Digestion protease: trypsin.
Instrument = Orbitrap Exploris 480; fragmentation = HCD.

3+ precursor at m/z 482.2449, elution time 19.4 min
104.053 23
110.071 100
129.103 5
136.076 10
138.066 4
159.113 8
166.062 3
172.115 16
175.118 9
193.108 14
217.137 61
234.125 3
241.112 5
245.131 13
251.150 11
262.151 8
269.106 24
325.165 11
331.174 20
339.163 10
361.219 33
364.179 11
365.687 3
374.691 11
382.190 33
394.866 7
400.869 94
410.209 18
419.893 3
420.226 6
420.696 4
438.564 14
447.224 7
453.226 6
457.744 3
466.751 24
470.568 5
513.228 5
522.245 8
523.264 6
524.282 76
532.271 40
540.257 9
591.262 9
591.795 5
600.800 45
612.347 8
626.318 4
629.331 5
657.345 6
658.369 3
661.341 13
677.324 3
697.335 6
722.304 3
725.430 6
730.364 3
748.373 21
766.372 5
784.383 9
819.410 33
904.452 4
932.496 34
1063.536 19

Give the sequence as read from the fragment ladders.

A precursor at m/z 482.2449 with charge 3+ means a neutral mass of 1443.713 Da.

From a start of water plus a proton (19.018), the y ions read from the C-terminal end:
y1 175.118: +156.100 = R
y2 262.151: +87.033 = S
y3 361.219: +99.068 = V
y4 524.282: +163.063 = Y
y5 661.341: +137.059 = H
y6 748.373: +87.032 = S
y7 819.410: +71.037 = A
y8 932.496: +113.086 = L/I
y9 1063.536: +131.040 = M
MH+ exceeds the last y ion by 381.18, corresponding to a gap of unknown composition

Reading from the N-terminal end, the b series starts at a proton (1.007):
b2 245.131: +244.124 = a gap, perhaps F + P, or L/I + M
b3 382.190: +137.059 = H
b4 513.228: +131.038 = M
b5 626.318: +113.090 = L/I
b7 784.383: +158.065 = a gap, perhaps A + S, or G + T

Partial sequence: <gap 244.124>HMLASHYVSR. L = Leu or Ile.

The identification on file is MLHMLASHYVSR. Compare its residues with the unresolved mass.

ML accounts for the 244.124 gap (calc. 244.125).
Total: 1443.712 Da calculated, 1443.713 Da from the precursor.

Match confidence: very high
What each peak is: y1+ (175.118), y2+ (262.151), y3+ (361.219), y4+ (524.282), y5+ (661.341), y5++ (331.174), y6+ (748.373), y6++ (374.691), y7+ (819.410), y7++ (410.209), y8+ (932.496), y8++ (466.751), y9+ (1063.536), y9++ (532.271), y10++ (600.800), y10+++ (400.869), y11++ (657.345), y11+++ (438.564), b2+ (245.131), b3+ (382.190), b4+ (513.228), b5+ (626.318), b7+ (784.383), y6-H2O+ (730.364), y6-H2O++ (365.687), y8-H2O++ (457.744), y9-H2O++ (523.264), y10-H2O++ (591.795), b3-H2O+ (364.179), b7-H2O+ (766.372), a2+ (217.137), int HM-CO (241.112), int LH (251.150), int HM (269.106), int HMLA (453.226), Imm-M (104.053), Imm-H (110.071), Imm-Y (136.076)
Likely co-fragmented peptide: VRAVGELMANQCR, 3+, precursor 482.92. Ions: y5+ (591.262), b6+ (612.347), y6+ (722.304), b7+ (725.430)